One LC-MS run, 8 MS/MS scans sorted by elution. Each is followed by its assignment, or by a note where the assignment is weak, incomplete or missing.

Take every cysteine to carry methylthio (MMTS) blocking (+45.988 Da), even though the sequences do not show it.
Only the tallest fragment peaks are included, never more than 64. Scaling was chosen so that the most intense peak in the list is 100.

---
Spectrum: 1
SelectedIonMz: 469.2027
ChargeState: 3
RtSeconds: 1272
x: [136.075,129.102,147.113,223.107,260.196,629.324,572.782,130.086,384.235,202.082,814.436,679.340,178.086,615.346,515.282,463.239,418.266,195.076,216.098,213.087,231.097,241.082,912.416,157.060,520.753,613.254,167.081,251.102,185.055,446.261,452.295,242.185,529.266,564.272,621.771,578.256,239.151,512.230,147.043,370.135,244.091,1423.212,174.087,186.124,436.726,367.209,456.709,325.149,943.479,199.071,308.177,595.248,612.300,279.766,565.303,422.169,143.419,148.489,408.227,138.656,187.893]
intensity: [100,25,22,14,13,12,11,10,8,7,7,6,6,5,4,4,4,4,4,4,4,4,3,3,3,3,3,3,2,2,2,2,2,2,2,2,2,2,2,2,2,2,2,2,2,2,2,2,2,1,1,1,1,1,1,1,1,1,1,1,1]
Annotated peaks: 147.113 is y1 +K | 260.196 is y2 +L | 446.261 is y4 +GE | 613.254 is y5 +S(+79.97) | 912.416 is y8 +GKN | 456.709 is y8++ | 578.256 is y10++ +NE | 621.771 is y11++ +S | 251.102 is b2 +YS | 129.102 is y1-H2O | 130.086 is y1-NH3 | 242.185 is y2-H2O | 515.282 is y5-H3PO4 | 595.248 is y5-H2O | 629.324 is y6-H3PO4 | 814.436 is y8-H3PO4 | 943.479 is y9-H3PO4 | 512.230 is y9-H2O++ | 529.266 is y10-H3PO4++ | 572.782 is y11-H3PO4++ | 223.107 is a2 | 174.087 is internal SN-CO | 186.124 is internal GK | 202.082 is internal SN | 216.098 is internal NE-CO | 244.091 is internal NE | 136.075 is Imm-Y
First choice: YSNEGKNS(+79.97)GELK, almost certain
Explained intensity: 74%

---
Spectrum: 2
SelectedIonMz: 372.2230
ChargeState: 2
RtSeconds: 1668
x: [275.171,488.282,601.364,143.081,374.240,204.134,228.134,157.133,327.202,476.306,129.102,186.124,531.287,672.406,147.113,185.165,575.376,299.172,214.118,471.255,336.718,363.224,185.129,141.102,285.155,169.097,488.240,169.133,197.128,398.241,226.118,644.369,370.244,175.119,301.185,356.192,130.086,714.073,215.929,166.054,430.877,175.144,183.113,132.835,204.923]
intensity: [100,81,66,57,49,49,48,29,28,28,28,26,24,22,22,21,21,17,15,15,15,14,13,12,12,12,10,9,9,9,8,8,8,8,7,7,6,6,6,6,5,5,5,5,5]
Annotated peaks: 147.113 is y1 +K | 204.134 is y2 +G | 275.171 is y3 +A | 374.240 is y4 +V | 488.282 is y5 +N | 601.364 is y6 +L | 301.185 is y6++ | 672.406 is y7 +A | 143.081 is b2 +AA | 129.102 is y1-H2O | 130.086 is y1-NH3 | 186.124 is y2-H2O | 471.255 is y5-NH3 | 157.133 is internal AL-CO | 185.129 is internal AL | 214.118 is internal NV | 228.134 is internal LN | 285.155 is internal NVA | 299.172 is internal ALN | 327.202 is internal LNV | 398.241 is internal ALNV
First choice: AALNVAGK, almost certain
Explained intensity: 73%
Cleavage: one end was not made by the enzyme

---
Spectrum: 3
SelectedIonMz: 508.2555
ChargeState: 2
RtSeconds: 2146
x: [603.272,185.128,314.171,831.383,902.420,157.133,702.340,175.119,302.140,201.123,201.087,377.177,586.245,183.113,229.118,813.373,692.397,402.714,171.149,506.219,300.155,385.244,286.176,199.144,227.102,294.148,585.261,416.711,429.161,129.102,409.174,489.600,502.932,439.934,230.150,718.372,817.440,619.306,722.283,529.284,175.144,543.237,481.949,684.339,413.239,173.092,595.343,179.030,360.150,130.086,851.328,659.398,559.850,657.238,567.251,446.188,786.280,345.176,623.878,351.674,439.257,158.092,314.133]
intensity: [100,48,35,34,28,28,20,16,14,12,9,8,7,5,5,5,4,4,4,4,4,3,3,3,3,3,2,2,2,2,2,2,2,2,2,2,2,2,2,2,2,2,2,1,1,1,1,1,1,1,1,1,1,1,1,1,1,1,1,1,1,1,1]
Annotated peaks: 175.119 is y1 +R | 377.177 is y3 +SD | 506.219 is y4 +E | 603.272 is y5 +P | 302.140 is y5++ | 702.340 is y6 +V | 351.674 is y6++ | 831.383 is y7 +E | 902.420 is y8 +A | 185.128 is b2 +IA | 314.171 is b3 +E | 413.239 is b4 +V | 158.092 is y1-NH3 | 360.150 is y3-NH3 | 585.261 is y5-H2O | 586.245 is y5-NH3 | 813.373 is y7-H2O | 157.133 is a2 | 286.176 is a3 | 385.244 is a4 | 173.092 is internal AE-CO | 201.087 is internal AE | 201.123 is internal EV-CO | 227.102 is internal PE | 229.118 is internal EV | 300.155 is internal AEV | 314.133 is internal PES | 429.161 is internal PESD
First choice: IAEVPESDR, almost certain
Explained intensity: 86%
Cleavage: one end was not made by the enzyme

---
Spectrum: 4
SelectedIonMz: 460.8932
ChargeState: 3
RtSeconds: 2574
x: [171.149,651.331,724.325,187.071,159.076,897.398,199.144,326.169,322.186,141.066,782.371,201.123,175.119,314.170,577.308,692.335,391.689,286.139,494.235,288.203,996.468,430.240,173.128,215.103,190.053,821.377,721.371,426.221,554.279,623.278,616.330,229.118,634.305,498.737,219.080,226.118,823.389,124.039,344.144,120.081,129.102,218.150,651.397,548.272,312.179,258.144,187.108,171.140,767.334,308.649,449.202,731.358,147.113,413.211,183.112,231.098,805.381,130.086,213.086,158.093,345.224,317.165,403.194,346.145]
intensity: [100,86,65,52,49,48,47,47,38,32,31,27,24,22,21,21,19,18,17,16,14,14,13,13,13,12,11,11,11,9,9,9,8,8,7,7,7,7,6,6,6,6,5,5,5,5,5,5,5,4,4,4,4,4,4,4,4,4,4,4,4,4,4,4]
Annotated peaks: 175.119 is y1 +R | 312.179 is y2 +H | 426.221 is y3 +N | 554.279 is y4 +Q | 651.331 is y5 +P | 326.169 is y5++ | 782.371 is y6 +M | 391.689 is y6++ | 897.398 is y7 +D | 449.202 is y7++ | 996.468 is y8 +V | 498.737 is y8++ | 548.272 is y9++ +V | 187.071 is b2 +GE | 286.139 is b3 +V | 158.093 is y1-NH3 | 634.305 is y5-NH3 | 159.076 is a2 | 258.144 is a3 | 171.149 is internal VV-CO | 187.108 is internal VD-CO | 199.144 is internal VV | 201.123 is internal EV-CO | 215.103 is internal VD | 226.118 is internal PQ | 229.118 is internal EV | 314.170 is internal VVD | 346.145 is internal VDM
First choice: GEVVVDMPQNHR, almost certain
Explained intensity: 63%
Cleavage: one end was not made by the enzyme

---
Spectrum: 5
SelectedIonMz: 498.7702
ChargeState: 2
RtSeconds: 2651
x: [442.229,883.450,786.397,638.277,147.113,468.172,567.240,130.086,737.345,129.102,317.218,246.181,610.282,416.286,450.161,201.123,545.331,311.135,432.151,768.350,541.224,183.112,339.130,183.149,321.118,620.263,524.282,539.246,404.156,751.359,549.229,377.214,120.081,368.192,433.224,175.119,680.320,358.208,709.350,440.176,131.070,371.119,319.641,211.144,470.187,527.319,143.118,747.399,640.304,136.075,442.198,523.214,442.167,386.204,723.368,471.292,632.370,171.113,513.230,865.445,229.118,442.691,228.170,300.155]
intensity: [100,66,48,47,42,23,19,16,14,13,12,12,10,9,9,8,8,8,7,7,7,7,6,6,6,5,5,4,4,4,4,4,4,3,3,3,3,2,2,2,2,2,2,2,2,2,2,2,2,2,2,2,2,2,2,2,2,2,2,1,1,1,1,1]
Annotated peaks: 147.113 is y1 +K | 246.181 is y2 +V | 317.218 is y3 +A | 416.286 is y4 +V | 545.331 is y5 +E | 786.397 is y8 +D(-18.01)GS | 883.450 is y9 +P | 442.229 is y9++ | 211.144 is b2 +LP | 680.320 is b7 | 751.359 is b8 +A | 129.102 is y1-H2O | 130.086 is y1-NH3 | 228.170 is y2-H2O | 527.319 is y5-H2O | 865.445 is y9-H2O | 433.224 is y9-H2O++ | 183.149 is a2 | 723.368 is a8 | 143.118 is internal VA-CO | 171.113 is internal VA | 201.123 is internal EV-CO | 229.118 is internal EV | 300.155 is internal EVA | 339.130 is internal PD(-18.01)GS | 371.119 is internal D(-18.01)GSE | 468.172 is internal PD(-18.01)GSE | 567.240 is internal PD(-18.01)GSEV
First choice: LPD(-18.01)GSEVAVK, more likely than not; alternatively LPDGS(-18.01)EVAVK, less likely
The site of the modification is ambiguous.

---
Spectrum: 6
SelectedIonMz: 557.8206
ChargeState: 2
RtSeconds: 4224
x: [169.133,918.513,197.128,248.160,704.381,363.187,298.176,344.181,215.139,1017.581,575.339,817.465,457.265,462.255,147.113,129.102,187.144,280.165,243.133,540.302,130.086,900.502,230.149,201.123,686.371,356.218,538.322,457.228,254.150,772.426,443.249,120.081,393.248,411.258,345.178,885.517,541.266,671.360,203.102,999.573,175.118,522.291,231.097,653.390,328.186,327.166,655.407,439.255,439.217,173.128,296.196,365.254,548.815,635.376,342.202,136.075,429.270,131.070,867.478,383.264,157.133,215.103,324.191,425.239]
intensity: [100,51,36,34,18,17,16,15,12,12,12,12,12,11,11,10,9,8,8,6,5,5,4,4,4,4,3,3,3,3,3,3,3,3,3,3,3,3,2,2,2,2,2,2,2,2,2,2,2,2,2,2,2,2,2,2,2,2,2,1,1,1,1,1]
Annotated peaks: 147.113 is y1 +K | 248.160 is y2 +T | 363.187 is y3 +D | 462.255 is y4 +V | 575.339 is y5 +L | 704.381 is y6 +E | 817.465 is y7 +I | 918.513 is y8 +T | 1017.581 is y9 +V | 197.128 is b2 +PV | 298.176 is b3 +T | 411.258 is b4 +I | 540.302 is b5 +E | 653.390 is b6 +L | 867.478 is b8 +VD | 129.102 is y1-H2O | 130.086 is y1-NH3 | 230.149 is y2-H2O | 345.178 is y3-H2O | 686.371 is y6-H2O | 344.181 is y6-NH3++ | 900.502 is y8-H2O | 999.573 is y9-H2O | 280.165 is b3-H2O | 393.248 is b4-H2O | 522.291 is b5-H2O | 635.376 is b6-H2O | 169.133 is a2 | 383.264 is a4 | 548.815 is prec-H2O++ | 173.128 is internal VT-CO | 187.144 is internal TI-CO | 201.123 is internal VT | 215.103 is internal VD | 215.139 is internal TI | 243.133 is internal IE | 324.191 is internal ELV-H2O | 328.186 is internal LVD | 342.202 is internal ELV | 356.218 is internal IEL | 443.249 is internal VTIE | 457.228 is internal ELVD | 457.265 is internal TIEL
First choice: PVTIELVDTK, almost certain
Explained intensity: 91%

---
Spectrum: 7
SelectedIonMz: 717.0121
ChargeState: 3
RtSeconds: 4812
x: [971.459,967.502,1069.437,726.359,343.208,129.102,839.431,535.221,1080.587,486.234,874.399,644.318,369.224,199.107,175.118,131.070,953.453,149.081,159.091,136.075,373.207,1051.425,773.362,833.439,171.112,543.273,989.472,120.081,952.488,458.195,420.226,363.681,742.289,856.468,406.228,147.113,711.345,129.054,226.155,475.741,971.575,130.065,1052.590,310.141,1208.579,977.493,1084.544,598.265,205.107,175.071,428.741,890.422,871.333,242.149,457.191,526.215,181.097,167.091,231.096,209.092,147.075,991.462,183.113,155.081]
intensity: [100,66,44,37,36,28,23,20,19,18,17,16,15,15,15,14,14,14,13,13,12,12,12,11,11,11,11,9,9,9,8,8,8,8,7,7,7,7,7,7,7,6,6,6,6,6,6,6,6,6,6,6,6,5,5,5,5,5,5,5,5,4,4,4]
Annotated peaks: 175.118 is y1 +R | 343.208 is y3 +PA | 742.289 is y6 +TMS(+79.97) | 871.333 is y7 +E | 1069.437 is y9 +PT | 535.221 is y9++ | 226.155 is b2 +KP | 726.359 is b7 | 363.681 is b7++ | 839.431 is b8 +L | 420.226 is b8++ | 967.502 is b9 +Q | 1080.587 is b10 +I | 543.273 is y5-H3PO4 | 644.318 is y6-H3PO4 | 773.362 is y7-H3PO4 | 874.399 is y8-H3PO4 | 971.459 is y9-H3PO4 | 1051.425 is y9-H2O | 486.234 is y9-H3PO4++ | 526.215 is y9-H2O++ | 1084.544 is y10-H3PO4 | 475.741 is b9-NH3++ | 1052.590 is a10 | 155.081 is internal PG | 171.112 is internal PT-CO | 181.097 is internal PT-H2O | 199.107 is internal PT | 231.096 is internal TE | 242.149 is internal LQ | 598.265 is internal PPGTMN
First choice: KPPGTMNLQIPTETMS(+79.97)PAR, almost certain
Explained intensity: 66%

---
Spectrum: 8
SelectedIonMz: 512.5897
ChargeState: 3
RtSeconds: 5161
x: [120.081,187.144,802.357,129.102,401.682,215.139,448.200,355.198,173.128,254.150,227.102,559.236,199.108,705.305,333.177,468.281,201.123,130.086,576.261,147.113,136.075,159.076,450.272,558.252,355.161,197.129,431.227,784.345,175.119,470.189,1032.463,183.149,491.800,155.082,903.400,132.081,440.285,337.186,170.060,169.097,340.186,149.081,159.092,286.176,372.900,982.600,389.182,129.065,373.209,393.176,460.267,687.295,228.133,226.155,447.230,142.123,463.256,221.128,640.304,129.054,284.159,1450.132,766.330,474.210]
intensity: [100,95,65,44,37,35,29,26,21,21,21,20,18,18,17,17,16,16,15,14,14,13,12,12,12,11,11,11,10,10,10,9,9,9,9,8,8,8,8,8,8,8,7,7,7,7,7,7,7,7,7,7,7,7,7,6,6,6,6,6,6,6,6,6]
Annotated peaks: 147.113 is y1 +K | 333.177 is y3 +GE | 448.200 is y4 +N(+0.98) | 576.261 is y5 +Q | 705.305 is y6 +E | 802.357 is y7 +P | 401.682 is y7++ | 903.400 is y8 +T | 215.139 is b2 +TL | 286.176 is b3 +A | 373.209 is b4 +S | 129.102 is y1-H2O | 130.086 is y1-NH3 | 558.252 is y5-H2O | 559.236 is y5-NH3 | 687.295 is y6-H2O | 784.345 is y7-H2O | 1032.463 is y9-H2O | 197.129 is b2-H2O | 355.198 is b4-H2O | 468.281 is b5-H2O | 187.144 is a2 | 159.076 is internal AS | 173.128 is internal SI-CO | 199.108 is internal TP | 201.123 is internal SI | 227.102 is internal PE | 355.161 is internal PEQ | 470.189 is internal PEQN(+0.98) | 120.081 is Imm-F
First choice: TLASIFTPEQN(+0.98)GEK, almost certain
Explained intensity: 73%

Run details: Organism of origin: Marchantia polymorpha. Cleaved with trypsin. The spectra come from Orbitrap Exploris 480, and fragmentation was by HCD.